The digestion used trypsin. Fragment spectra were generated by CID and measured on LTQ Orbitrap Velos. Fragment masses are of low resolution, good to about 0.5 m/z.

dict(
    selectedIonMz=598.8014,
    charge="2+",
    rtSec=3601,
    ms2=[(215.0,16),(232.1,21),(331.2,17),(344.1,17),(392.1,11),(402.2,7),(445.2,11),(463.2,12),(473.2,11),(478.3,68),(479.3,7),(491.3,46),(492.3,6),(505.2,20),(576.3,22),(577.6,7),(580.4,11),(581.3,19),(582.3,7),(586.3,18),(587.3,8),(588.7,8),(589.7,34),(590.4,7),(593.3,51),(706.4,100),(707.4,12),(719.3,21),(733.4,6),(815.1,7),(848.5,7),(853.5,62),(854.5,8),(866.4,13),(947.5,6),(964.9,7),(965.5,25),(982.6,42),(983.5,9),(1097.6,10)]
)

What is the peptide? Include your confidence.
1) VDEFIDFVGR, 99%

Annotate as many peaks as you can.
m/z 232.1: y2
m/z 331.2: y3
m/z 478.3: y4
m/z 593.3: y5
m/z 706.4: y6
m/z 853.5: y7
m/z 982.6: y8
m/z 1097.6: y9
m/z 215.0: b2
m/z 344.1: b3
m/z 491.3: b4
m/z 719.3: b6
m/z 866.4: b7
m/z 965.5: b8
m/z 473.2: b4-18
m/z 586.3: b5-18
m/z 848.5: b7-18
m/z 947.5: b8-18
m/z 463.2: a4
m/z 576.3: y5-17 or a5
m/z 589.7: parent-18^2
m/z 479.3: y4 isotope
m/z 492.3: b4 isotope
m/z 707.4: y6 isotope
m/z 854.5: y7 isotope
m/z 983.5: y8 isotope

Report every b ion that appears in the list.
b2, b3, b4, b6, b7 and b8.

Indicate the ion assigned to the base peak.
The signal at m/z 706.4 corresponds to y6, namely the last 6 residues (IDFVGR), charge 1+.